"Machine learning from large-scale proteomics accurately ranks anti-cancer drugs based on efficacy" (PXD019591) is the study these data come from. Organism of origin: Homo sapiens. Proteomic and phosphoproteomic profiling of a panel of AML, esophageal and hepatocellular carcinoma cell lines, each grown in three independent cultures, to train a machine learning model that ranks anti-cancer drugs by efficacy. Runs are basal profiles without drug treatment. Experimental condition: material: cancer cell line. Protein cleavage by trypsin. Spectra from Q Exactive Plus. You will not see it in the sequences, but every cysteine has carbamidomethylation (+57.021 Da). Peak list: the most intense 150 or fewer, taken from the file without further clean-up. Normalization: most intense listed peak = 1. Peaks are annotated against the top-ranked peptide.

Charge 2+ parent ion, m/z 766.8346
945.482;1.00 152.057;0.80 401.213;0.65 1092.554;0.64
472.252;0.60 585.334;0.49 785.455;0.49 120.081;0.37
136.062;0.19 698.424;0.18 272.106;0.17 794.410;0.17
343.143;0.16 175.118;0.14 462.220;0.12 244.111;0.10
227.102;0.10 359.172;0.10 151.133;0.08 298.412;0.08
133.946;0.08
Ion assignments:
ion	m/z
F immonium	120.081
y1	175.118
int(PE)	227.102
b3-98	272.106
b4-98	343.143
y3	401.213
y4	472.252
y5	585.334
y6	698.424
y7	785.455
y8	945.482
y9	1092.554
ID: MS[Phospho]AAFCSLLAPER
Conf.: 0.99
Modifications: phosphorylation on S2; Chemical formula: C62H102N17O22PS2; Mass error: -1.2 ppm; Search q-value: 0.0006; Source protein: Ras and Rab interactor 1 (RIN1, Q13671); Protein positions: 350-362; Observed mass: 1531.655 Da